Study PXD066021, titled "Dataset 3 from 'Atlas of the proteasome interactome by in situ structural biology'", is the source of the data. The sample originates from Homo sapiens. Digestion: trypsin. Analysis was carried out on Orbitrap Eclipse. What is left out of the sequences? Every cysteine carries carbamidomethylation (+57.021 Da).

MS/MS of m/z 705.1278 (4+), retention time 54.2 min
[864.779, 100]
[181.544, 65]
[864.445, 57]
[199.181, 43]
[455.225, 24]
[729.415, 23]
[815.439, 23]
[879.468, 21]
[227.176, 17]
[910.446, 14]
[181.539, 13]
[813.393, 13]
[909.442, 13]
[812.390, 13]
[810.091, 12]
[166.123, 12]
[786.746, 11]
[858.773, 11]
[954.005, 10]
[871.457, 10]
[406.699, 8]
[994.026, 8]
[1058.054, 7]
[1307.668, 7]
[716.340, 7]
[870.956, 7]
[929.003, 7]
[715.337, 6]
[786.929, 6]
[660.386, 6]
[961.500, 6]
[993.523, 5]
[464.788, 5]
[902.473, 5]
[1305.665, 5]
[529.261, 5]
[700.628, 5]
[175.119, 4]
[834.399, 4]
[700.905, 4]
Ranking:
1. LIYADKQEVQGDGPFLDGINVTIRR, 90%
Modified residues: none
Mass error: +0.0 ppm
Intensity explained: 58%
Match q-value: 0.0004
Species: Homo sapiens
Observed mass: 2816.482 Da
Order not fixed by the main ion series: A4-Q7, P14-D17, G18-R24
Fragment assignments:
- y1+, 175.119
- a2+, 199.181
- b2+, 227.176
- y8++, 464.788
- prec-H2O++++, 700.628
- y12++, 700.905
- y13++, 729.415
- y14++, 786.929
- y22+++, 810.091
- y15++, 815.439
- y23+++, 864.445
- y23+++ isotope, 864.779
- y16-NH3++, 870.956
- y16-NH3++ isotope, 871.457
- y16++, 879.468
- y17++, 929.003
- b8+, 961.500
- y18++, 993.523
- y18++ isotope, 994.026